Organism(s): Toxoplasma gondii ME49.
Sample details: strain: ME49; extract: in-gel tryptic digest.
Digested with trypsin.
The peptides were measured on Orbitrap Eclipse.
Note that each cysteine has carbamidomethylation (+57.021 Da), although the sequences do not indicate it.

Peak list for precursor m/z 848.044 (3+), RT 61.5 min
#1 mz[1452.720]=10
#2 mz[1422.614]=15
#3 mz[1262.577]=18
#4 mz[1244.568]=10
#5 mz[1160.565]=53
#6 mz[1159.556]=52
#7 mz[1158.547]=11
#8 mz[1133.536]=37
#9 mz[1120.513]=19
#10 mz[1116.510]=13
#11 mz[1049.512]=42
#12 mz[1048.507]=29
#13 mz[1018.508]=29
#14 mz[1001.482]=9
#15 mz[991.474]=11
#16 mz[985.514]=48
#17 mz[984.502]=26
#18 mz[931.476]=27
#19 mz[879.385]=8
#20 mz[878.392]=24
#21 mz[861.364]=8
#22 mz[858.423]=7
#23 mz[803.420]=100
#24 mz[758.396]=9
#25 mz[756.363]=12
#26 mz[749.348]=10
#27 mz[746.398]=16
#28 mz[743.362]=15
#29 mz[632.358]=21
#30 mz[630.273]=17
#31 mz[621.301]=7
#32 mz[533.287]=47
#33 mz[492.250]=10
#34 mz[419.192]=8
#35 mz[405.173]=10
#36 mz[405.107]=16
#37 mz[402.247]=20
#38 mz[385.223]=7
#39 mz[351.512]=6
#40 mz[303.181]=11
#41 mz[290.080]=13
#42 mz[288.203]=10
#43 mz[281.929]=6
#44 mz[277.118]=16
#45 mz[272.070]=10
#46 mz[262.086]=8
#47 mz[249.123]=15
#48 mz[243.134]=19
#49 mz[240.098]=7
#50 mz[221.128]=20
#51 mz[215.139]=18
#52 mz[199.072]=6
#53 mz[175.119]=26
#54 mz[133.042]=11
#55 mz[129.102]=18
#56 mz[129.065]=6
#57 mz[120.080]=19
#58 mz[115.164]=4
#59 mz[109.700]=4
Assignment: TFKDEQELECEDSQGNVMNLR
Certainty: secure
Modifications: only the fixed ones | Calculated mass: 2541.1112 Da | Intensity explained: 59% | Backbone bonds with an ion: 17 of 20 | Species: Toxoplasma gondii | Observed mass: 2541.110 Da | Stretches of unproven order: T1-F2, K3-D4, E5-Q6
Annotation:
immonium F: 120.080
immonium C(cam): 133.042
y1: 175.119
internal-EL-CO: 215.139
a2: 221.128
internal-EL: 243.134
b2: 249.123
internal-EC-CO: 262.086
internal-EC-H2O: 272.070
y2: 288.203
internal-EC: 290.080
y3-NH3: 385.223
y3: 402.247
internal-CED: 405.107
b4: 492.250
y4: 533.287
y5: 632.358
y6: 746.398
b6: 749.348
y7: 803.420
b7-NH3: 861.364
b7: 878.392
y8: 931.476
b8: 991.474
y9-NH3: 1001.482
y9: 1018.508
y10-NH3: 1116.510
b9: 1120.513
y10: 1133.536
y11-H2O: 1244.568
y11: 1262.577
y12: 1422.614